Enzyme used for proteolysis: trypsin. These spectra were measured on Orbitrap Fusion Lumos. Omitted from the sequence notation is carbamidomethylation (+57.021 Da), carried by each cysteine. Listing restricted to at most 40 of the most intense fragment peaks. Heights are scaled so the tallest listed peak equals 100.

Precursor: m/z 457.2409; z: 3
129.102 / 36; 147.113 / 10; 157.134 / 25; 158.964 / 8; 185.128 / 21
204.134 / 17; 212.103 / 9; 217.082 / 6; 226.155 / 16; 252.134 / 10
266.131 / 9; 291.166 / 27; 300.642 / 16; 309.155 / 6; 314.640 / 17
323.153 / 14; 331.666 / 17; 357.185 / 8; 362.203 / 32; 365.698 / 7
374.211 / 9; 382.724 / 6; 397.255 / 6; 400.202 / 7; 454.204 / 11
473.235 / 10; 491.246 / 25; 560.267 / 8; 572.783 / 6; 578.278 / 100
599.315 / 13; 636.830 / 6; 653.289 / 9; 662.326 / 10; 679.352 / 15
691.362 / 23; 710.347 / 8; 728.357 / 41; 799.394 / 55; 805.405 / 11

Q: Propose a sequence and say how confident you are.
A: PKPNQNLSEASGK
ID confidence: very strong

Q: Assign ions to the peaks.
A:
mz,ion
129.102,y1-18
147.113,y1
204.134,y2
212.103,int(PN)
217.082,int(SE)
226.155,b2
291.166,y3
331.666,b6-17(2+)
362.203,y4
454.204,int(PNQN)
473.235,y5-18
491.246,y5
560.267,y6-18
572.783,y11(2+)
578.278,y6
636.830,y12(2+)
662.326,b6-17
679.352,b6
691.362,y7
805.405,y8